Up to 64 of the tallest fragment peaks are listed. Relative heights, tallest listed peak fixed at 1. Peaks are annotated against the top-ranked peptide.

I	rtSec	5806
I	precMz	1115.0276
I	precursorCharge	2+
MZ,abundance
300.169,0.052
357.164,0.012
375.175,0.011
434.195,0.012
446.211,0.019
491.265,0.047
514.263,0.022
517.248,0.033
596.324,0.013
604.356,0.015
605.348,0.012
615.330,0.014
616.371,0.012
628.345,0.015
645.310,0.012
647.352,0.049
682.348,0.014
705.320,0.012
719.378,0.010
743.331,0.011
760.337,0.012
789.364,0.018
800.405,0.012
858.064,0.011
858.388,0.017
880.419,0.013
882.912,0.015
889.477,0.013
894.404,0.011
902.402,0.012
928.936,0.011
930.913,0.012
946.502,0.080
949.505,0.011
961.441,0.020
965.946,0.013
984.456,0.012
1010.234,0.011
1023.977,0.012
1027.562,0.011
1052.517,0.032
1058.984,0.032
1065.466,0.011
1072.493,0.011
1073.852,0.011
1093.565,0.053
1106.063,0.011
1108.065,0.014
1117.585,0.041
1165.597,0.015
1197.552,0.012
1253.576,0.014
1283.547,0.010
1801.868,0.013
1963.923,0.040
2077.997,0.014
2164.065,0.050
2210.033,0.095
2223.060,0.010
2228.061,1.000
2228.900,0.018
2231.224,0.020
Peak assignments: 300.169 [b2], 491.265 [y4], 514.263 [b4], 604.356 [y5], 719.378 [y6], 789.364 [b6], 858.388 [y15²⁺], 889.477 [y8], 946.502 [y9], 1093.565 [y10], 1283.547 [b10]
Peptide call: LWVDTC[+71.0371]SEMFGGLDIC[+71.0371]AVK (confidence 99%)
Modifications: propionamide on C6 and propionamide on C16; Elemental formula: C98H153N23O30S3; Calculated monoisotopic mass: 2228.0316 Da; Mass error: +4.1 ppm; Cleavages seen: 9 of 18; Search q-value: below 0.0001; Protein match: Synapsin-2 (SYN2, Q92777); Position in protein: 355-373; Measured neutral mass: 2228.041 Da; Order taken from the database: L1-W2, V3-D4, T5-C6, S7-M9, G12-L13, C16-K19

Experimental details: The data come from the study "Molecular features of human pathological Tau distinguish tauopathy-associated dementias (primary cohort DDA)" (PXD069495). The biological material was derived from Homo sapiens. Experimental condition: material: cerebral cortex; clinical group: chronic traumatic encephalopathy; extract: sarkosyl-insoluble fraction. Protein cleavage by trypsin. Data were collected on timsTOF Pro.